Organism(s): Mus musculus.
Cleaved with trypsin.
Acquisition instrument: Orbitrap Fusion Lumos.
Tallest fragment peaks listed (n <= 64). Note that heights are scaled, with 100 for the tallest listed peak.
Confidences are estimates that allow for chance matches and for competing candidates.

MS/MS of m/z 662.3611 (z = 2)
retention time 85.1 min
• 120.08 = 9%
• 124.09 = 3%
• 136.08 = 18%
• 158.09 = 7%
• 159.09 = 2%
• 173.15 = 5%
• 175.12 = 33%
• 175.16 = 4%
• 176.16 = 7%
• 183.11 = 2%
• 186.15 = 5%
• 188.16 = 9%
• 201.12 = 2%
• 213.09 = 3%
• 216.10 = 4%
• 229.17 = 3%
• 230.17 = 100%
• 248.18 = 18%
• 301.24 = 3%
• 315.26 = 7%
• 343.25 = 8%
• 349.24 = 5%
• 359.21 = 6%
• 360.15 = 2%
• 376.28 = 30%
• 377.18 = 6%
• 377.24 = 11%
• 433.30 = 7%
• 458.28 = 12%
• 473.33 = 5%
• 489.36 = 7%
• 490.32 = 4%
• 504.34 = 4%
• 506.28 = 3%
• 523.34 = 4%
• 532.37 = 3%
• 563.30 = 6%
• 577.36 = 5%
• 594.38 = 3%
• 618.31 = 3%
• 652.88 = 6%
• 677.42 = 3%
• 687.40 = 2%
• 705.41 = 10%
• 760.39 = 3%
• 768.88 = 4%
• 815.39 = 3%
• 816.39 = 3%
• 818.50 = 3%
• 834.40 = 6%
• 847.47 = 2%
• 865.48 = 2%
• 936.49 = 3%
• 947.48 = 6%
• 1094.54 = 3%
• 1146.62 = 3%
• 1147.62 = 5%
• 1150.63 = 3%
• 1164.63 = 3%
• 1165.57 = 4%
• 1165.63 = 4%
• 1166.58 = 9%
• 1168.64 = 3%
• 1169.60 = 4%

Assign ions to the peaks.
120.08 -> Imm-F; 158.09 -> y1-NH3; 175.12 -> y1; 230.17 -> whole tag; 349.24 -> a1; 360.15 -> y3-NH3; 377.18 -> y3; 377.24 -> b1; 490.32 -> b2; 577.36 -> b3; 677.42 -> a4; 687.40 -> b4-H2O; 705.41 -> b4; 818.50 -> b5; 834.40 -> y7; 947.48 -> y8

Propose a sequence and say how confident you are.
1. (tmt)-FLSQIESDR - 99%

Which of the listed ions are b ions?
b1, b2, b3, b4 and b5.

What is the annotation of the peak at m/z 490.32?
The peak at m/z 490.32 belongs to b2, i.e. the first 2 residues (FL), charge 1+.

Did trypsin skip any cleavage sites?
None present.

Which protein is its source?
Hexokinase HKDC1 (Hkdc1, Q91W97), residues 783 to 791 (other genes whose proteins hold it: 1).